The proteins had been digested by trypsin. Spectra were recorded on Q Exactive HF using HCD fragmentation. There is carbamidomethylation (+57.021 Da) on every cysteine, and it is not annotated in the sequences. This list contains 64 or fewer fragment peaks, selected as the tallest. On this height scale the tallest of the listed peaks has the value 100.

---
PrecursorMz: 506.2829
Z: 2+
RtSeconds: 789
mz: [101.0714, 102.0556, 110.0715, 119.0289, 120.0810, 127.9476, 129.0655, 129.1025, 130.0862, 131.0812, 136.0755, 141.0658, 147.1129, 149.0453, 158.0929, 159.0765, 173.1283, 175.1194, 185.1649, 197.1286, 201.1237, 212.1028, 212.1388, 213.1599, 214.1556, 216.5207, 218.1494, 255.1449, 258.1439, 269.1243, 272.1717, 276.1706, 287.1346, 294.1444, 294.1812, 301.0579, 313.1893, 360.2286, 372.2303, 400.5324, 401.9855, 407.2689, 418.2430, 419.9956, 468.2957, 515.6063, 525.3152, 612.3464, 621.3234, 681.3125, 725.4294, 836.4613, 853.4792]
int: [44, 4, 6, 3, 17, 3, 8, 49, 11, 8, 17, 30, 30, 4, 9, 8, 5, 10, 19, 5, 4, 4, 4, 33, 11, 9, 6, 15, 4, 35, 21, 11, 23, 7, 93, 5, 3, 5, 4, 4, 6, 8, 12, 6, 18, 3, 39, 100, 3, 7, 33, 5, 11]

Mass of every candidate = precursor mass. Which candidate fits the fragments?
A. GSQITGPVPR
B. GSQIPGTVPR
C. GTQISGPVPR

C; GTQISGPVPR.

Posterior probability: 99%
Assignments:
ion	m/z
Imm-Q	101.0714
a2	131.0812
b2-H2O	141.0658
y1-NH3	158.0929
b2	159.0765
internal-IS-CO	173.1283
y1	175.1194
internal-PV	197.1286
internal-IS	201.1237
y2-NH3	255.1449
internal-ISG	258.1439
b3-H2O	269.1243
y2	272.1717
b3	287.1346
internal-PVP	294.1812
y8-H2O^2	418.2430
y4	468.2957
y5	525.3152
y6	612.3464
y7	725.4294
y8-NH3	836.4613